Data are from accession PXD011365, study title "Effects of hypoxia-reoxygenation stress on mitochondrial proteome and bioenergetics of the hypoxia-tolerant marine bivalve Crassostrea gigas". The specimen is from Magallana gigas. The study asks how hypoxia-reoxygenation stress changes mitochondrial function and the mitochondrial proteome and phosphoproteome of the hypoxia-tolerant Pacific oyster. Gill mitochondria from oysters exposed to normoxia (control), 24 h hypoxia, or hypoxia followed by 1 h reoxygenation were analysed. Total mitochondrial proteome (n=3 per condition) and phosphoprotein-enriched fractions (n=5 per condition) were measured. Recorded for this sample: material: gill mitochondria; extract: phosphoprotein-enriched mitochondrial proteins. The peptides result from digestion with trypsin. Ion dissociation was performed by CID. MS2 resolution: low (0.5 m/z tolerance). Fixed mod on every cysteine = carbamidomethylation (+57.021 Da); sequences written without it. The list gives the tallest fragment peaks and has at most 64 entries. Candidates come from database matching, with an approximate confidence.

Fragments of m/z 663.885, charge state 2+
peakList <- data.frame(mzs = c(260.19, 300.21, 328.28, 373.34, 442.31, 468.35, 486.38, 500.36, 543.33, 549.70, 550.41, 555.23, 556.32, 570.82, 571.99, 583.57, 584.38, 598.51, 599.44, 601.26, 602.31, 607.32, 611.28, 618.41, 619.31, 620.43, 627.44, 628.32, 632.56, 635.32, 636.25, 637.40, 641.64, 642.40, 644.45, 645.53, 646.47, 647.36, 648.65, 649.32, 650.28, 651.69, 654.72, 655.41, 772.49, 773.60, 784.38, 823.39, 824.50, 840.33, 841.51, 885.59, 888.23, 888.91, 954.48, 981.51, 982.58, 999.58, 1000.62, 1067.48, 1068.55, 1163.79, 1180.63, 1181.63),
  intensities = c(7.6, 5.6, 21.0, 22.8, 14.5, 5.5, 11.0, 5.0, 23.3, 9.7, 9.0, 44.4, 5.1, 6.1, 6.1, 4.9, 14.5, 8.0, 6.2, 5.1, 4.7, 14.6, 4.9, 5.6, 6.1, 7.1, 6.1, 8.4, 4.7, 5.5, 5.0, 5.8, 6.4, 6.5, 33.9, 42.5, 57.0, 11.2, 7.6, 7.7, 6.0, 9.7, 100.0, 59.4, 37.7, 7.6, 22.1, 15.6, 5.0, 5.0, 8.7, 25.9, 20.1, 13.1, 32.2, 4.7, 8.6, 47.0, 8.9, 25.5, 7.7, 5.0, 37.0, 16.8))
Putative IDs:
1) [Acetyl]-ADVNLQTGLLLK: 99%
Modified residues: acetylation on the N-terminus
Calculated monoisotopic mass: 1325.7555 Da
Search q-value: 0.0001
From protein: Failed axon connections-like protein (CGI_10004516, K1QNX0)
Position in protein: 2-13
Precursor neutral mass: 1325.755 Da
Residues whose order the peaks leave open: none
Marked peaks: 260.19: y2 | 373.34: y3 | 486.38: y4 | 543.33: y5 | 644.45: y6 | 772.49: y7 | 885.59: y8 | 999.58: y9 | 500.36: y9(2+) | 549.70: y10(2+) | 607.32: y11(2+) | 328.28: b3 | 442.31: b4 | 555.23: b5 | 784.38: b7 | 841.51: b8 | 954.48: b9 | 1067.48: b10 | 1180.63: b11 | 468.35: y4-H2O | 627.44: y6-NH3 | 982.58: y9-NH3 | 598.51: y11-H2O(2+) | 823.39: b8-H2O | 300.21: a3 | 654.72: parent-H2O(2+) | 556.32: b5 iso1 | 773.60: y7 iso1 | 1000.62: y9 iso1 | 1068.55: b10 iso1 | 1181.63: b11 iso1